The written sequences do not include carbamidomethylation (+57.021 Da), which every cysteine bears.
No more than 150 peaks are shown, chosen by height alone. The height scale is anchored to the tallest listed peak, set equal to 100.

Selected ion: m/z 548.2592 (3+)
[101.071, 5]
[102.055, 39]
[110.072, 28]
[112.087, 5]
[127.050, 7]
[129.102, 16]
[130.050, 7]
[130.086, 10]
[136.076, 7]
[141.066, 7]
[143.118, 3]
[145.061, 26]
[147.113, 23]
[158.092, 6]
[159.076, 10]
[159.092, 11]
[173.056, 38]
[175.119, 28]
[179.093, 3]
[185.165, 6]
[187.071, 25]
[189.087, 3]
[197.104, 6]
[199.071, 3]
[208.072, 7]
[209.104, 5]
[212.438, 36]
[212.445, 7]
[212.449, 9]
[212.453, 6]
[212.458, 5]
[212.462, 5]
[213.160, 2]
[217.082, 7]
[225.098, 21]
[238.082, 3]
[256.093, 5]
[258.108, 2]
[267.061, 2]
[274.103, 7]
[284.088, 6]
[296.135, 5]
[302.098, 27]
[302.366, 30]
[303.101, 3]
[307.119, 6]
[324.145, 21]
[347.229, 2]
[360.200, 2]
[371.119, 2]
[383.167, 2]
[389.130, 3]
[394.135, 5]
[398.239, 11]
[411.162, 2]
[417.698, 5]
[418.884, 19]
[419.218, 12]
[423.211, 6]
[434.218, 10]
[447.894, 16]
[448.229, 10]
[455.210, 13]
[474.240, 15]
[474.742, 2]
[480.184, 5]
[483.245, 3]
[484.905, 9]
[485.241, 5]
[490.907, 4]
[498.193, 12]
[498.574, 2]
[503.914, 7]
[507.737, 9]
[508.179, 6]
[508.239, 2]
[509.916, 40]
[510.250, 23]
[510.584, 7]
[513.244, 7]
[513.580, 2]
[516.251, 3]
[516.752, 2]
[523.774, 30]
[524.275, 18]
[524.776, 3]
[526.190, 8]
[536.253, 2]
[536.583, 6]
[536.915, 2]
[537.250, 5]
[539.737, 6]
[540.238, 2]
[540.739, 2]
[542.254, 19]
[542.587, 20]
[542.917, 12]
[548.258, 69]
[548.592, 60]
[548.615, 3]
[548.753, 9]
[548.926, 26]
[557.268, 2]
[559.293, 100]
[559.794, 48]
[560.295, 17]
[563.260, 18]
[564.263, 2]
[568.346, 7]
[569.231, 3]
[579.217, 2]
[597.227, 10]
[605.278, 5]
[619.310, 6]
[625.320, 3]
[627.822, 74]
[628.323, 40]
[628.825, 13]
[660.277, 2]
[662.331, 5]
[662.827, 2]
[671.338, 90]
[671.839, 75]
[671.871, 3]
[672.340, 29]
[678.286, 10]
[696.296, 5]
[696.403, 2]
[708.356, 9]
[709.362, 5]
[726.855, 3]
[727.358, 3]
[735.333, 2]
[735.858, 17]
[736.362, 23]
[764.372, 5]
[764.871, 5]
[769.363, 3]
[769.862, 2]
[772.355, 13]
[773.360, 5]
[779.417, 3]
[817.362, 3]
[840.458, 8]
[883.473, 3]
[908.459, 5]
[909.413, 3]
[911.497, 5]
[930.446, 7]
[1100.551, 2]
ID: DGESHAVIRDEMQR - confident
Monoisotopic mass: 1641.7529 Da; Precursor error: +1.7 ppm; Share of listed intensity explained: 74%; Bonds covered: 12 of 13; Observed mass: 1641.756 Da
Assignments: 175.119 y1 +R | 434.218 y3 +MQ | 563.260 y4 +E | 678.286 y5 +D | 417.698 y6^2 +R | 474.240 y7^2 +I | 523.774 y8^2 +V | 559.293 y9^2 +A | 627.822 y10^2 +H | 671.338 y11^2 +S | 447.894 y11^3 | 735.858 y12^2 +E | 490.907 y12^3 | 764.372 y13^2 +G | 509.916 y13^3 | 173.056 b2 +DG | 302.098 b3 +E | 389.130 b4 +S | 526.190 b5 +H | 597.227 b6 +A | 696.296 b7 +V | 483.245 b9^2 +IR | 605.278 b11^2 +DE | 158.092 y1-NH3 | 660.277 y5-H2O | 817.362 y6-NH3 | 930.446 y7-NH3 | 1100.551 y9-NH3 | 619.310 y10-NH3^2 | 662.331 y11-H2O^2 | 726.855 y12-H2O^2 | 284.088 b3-H2O | 371.119 b4-H2O | 508.179 b5-H2O | 579.217 b6-H2O | 145.061 a2 | 274.103 a3 | 498.193 a5 | 569.231 a6 | 542.254 precursor-H2O^3 | 548.258 precursor^3 | 159.076 internal GE-CO | 185.165 internal VI-CO | 187.071 internal GE | 189.087 internal ES-CO | 197.104 internal SH-CO | 199.071 internal ES-H2O | 209.104 internal HA | 213.160 internal VI | 217.082 internal ES | 225.098 internal SH | 296.135 internal SHA | 411.162 internal GESH | 101.071 Imm-Q | 102.055 Imm-E | 110.072 Imm-H | 112.087 Imm-R-NH3 | 303.101 b3 iso1 | 448.229 y11^3 iso1 | 474.742 y7^2 iso1 | 510.250 y13^3 iso1 | 510.584 y13^3 iso2 | 524.275 y8^2 iso1 | 524.776 y8^2 iso2 | 542.587 precursor-H2O^3 iso1 | 542.917 precursor-H2O^3 iso2 | 548.592 precursor^3 iso1 | 548.926 precursor^3 iso2 | 559.794 y9^2 iso1 | 560.295 y9^2 iso2 | 564.263 y4 iso1 | 628.323 y10^2 iso1 | 628.825 y10^2 iso2 | 662.827 y11-H2O^2 iso1 | 671.839 y11^2 iso1 | 672.340 y11^2 iso2 | 727.358 y12-H2O^2 iso1 | 736.362 y12^2 iso1 | 764.871 y13^2 iso1

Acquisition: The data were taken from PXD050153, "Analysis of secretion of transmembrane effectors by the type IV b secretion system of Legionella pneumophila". The specimen is from Legionella pneumophila. Enzymatic digestion was performed using trypsin. Instrument and fragmentation method: Q Exactive, HCD.